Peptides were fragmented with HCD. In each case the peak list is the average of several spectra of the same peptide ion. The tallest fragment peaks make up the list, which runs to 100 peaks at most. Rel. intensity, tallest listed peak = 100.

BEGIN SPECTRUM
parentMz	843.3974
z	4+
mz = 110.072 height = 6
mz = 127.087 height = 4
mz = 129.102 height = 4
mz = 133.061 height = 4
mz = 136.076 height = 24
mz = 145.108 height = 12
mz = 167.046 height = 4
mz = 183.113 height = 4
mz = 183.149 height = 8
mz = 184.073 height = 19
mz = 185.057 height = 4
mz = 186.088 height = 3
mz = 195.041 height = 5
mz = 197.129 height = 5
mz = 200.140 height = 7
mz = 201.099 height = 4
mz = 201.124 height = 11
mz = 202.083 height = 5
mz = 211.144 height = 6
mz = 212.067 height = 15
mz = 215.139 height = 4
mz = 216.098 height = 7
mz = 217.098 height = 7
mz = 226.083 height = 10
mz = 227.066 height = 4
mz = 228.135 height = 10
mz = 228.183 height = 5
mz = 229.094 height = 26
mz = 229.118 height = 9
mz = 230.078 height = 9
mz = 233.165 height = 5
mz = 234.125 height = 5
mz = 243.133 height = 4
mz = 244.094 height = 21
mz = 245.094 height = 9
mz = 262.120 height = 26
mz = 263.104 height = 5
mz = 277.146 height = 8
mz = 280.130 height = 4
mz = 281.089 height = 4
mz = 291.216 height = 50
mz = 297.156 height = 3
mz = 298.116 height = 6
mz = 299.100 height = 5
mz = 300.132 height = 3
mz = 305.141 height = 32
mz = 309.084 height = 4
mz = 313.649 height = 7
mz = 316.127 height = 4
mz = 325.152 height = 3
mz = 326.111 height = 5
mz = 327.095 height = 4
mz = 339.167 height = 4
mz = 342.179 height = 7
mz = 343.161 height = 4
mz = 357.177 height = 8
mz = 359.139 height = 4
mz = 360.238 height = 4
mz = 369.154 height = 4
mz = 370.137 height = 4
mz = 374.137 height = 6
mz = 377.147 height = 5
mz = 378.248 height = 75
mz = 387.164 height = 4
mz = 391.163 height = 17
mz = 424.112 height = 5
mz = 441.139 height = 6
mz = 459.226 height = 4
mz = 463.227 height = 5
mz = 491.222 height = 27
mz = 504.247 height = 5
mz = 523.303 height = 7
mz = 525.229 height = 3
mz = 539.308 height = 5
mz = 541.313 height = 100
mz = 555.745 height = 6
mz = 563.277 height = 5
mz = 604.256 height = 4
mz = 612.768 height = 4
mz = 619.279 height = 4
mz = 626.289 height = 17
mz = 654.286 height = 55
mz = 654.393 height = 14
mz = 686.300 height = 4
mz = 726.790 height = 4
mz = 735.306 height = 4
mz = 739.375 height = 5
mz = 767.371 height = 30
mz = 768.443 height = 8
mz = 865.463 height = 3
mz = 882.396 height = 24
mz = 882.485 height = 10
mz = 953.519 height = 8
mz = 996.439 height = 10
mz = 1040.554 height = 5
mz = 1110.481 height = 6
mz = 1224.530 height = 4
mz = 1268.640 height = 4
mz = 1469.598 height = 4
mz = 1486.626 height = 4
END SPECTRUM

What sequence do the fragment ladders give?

Neutral precursor mass: 3369.560 Da, from m/z 843.3974 at charge 4+.

y-ion ladder, read starting at the C-terminus, from H2O plus a proton (19.018):
y1 291.216: +272.198 = K(+144.10)
y2 378.248: +87.032 = S
y3 541.313: +163.065 = Y
y4 654.393: +113.080 = L/I
y5 768.443: +114.050 = N
y6 882.485: +114.042 = N
y7 953.519: +71.034 = A
y8 1040.554: +87.035 = S
y10 1268.640: +228.086 = perhaps M + P, or N + N (order unknown)
Between the last y ion and the whole peptide (MH+): 2101.93 = a gap of unknown composition

b-ion series, N-terminus onward, starting at 1.007 (a proton):
b 305.141: +304.134 = perhaps C + G, after taking off the terminal +144.10 (order unknown)
b 491.222: +186.081 = W
b 654.286: +163.064 = Y
b 767.371: +113.085 = L/I
b 882.396: +115.025 = D
b 996.439: +114.043 = N
b 1110.481: +114.042 = N
b 1224.530: +114.049 = N
b 1486.626: +262.096 = perhaps D + F, or M + M (order unknown)

The complement of y 1268.640 lies 616.31 from b 1486.626: a gap of unknown composition

Sequence with mass gaps: [gap 304.134]WYLDNNN[gap 262.096][gap 616.31][gap 228.086]SANNLYSK(itraq4). Read L as L or I.

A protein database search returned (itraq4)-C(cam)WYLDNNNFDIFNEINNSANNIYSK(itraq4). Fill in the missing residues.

The gap of 304.134 is (itraq4)-C(cam), calculated 304.133.
The gap of 262.096 is FD, calculated 262.095.
The gap of 616.31 is IFNEI, calculated 616.322.
The gap of 228.086 is NN, calculated 228.086.
Total: 3369.560 Da calculated, 3369.560 Da from the precursor.

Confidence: 99%
Identified fragments: 136.08 = imm(Y), 145.11 = tag ion, 184.07 = internal-NS-H2O, 186.09 = internal-AN, 200.14 = internal-IN-CO, 201.10 = internal-NN-CO, 201.12 = internal-LD-CO, 202.08 = internal-NS, 215.14 = internal-EI-CO, 216.10 = internal-NE-CO, 226.08 = internal-NE-H2O, 228.14 = internal-IN, 229.09 = internal-NN, 229.12 = internal-LD, 230.08 = internal-DN, 234.13 = internal-NF-CO, 243.13 = internal-EI, 244.09 = internal-NE, 245.09 = internal-NE M+1, 262.12 = internal-NF, 263.10 = internal-FD, 277.15 = a1, 291.22 = y1, 298.12 = internal-NNS-H2O, 300.13 = internal-ANN, 305.14 = b1, 316.13 = internal-NNS, 339.17 = internal-NEI-H2O, 342.18 = internal-INN, 343.16 = internal-LDN, 357.18 = internal-NEI, 360.24 = y2-H2O, 377.15 = internal-NFD, 378.25 = y2, 387.16 = internal-NNSA, 391.16 = internal-FNE, 463.23 = a2, 491.22 = b2, 504.25 = internal-IFNE, 523.30 = y3-H2O, 541.31 = y3, 626.29 = a3, 654.29 = b3, 654.39 = y4, 739.38 = a4, 767.37 = b4, 768.44 = y5, 865.46 = y6-NH3, 882.40 = b5, 882.49 = y6, 953.52 = y7, 996.44 = b6, 1040.55 = y8, 1110.48 = b7, 1224.53 = b8, 1268.64 = y10, 1469.60 = b10-NH3, 1486.63 = b10